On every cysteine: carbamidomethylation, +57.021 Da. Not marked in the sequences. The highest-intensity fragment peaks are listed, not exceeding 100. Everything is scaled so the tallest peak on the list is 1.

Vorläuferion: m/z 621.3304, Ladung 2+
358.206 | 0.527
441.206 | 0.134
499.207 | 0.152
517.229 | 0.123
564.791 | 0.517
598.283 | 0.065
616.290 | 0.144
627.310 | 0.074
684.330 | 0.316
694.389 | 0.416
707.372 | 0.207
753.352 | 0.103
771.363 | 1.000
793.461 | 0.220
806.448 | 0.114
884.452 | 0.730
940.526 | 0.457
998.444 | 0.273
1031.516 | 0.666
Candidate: LPFLSGSVDAVH 99%
Modifications: none
Elemental formula: C57H88N14O17
Precursor mass error: +0.9 ppm
Intensity explained: 65%
Bond coverage: 7 of 11
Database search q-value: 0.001
Termini: one end was not made by the enzyme
Order taken from the database: S7-V8, D9-H12
Assigned peaks: b3 358.206; y4 441.206; y11++ 564.791; y6 627.310; y7 684.330; y8-H2O 753.352; y8 771.363; y9 884.452; y10 1031.516

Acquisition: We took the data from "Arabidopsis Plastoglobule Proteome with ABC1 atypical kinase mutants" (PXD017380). The sample analysed here came from Arabidopsis thaliana. Sample details: strain: Col-0; time: 2.5 weeks growth; medium: soil, 16 hour photoperiod. The protein sample was treated with trypsin for digestion. The instrument used was Q Exactive.